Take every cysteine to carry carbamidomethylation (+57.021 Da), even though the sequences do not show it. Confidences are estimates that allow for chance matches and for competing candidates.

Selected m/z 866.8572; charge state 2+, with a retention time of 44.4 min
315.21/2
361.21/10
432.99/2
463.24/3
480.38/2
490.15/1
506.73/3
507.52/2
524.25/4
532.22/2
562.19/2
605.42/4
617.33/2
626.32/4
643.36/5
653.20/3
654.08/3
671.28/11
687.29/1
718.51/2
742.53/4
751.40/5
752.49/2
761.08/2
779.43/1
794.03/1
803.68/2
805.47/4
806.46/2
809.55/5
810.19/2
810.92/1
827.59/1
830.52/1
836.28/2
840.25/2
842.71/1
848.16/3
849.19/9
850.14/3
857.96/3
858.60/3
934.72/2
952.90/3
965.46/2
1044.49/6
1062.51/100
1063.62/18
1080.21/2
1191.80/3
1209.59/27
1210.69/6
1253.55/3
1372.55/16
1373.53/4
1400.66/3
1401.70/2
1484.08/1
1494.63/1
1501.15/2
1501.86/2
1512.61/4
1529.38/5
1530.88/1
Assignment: CAEYFPCSTHFEGK (secure)
Elemental formula: C76H105N19O24S2; Error: -1.3 ppm; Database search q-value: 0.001; Residues whose order the peaks leave open: C1-E3, P6-C7, S8-T9, E12-K14
Annotation: b3 = 361.21, y4-NH3 = 463.24, y4 = 480.38, b4 = 524.25, y10²⁺ = 605.42, y5 = 617.33, a5 = 643.36, b5-H2O = 653.20, b5 = 671.28, y7 = 805.47, y7 13C = 806.46, precursor-H2O²⁺ = 857.96, y9-H2O = 1044.49, y9 = 1062.51, y9 13C = 1063.62, y10 = 1209.59, y10 13C = 1210.69, b10 = 1253.55, y11 = 1372.55, y11 13C = 1373.53, b11 = 1400.66, b11 13C = 1401.70, b12-NH3 = 1512.61

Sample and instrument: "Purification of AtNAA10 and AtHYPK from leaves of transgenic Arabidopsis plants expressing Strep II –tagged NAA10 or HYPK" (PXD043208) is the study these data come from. Taxonomy: Arabidopsis thaliana. Strep II-tagged NAA10 (in Col-0 background) and HYPK (in hypk-3 mutant background) were expressed in transgenic Arabidopsis, and the tagged proteins were affinity-purified from leaves of six-week-old short-day soil-grown plants to identify interaction partners of the N-terminal acetyltransferase A complex by mass spectrometry. Recorded for this sample: material: leaf; time: 6 weeks after germination; medium: soil, short-day; extract: Strep-Tactin XT affinity pull-down eluate. The digestion used trypsin. Spectra were recorded on Q Exactive HF using CID fragmentation. MS2 resolution: low (0.5 m/z tolerance).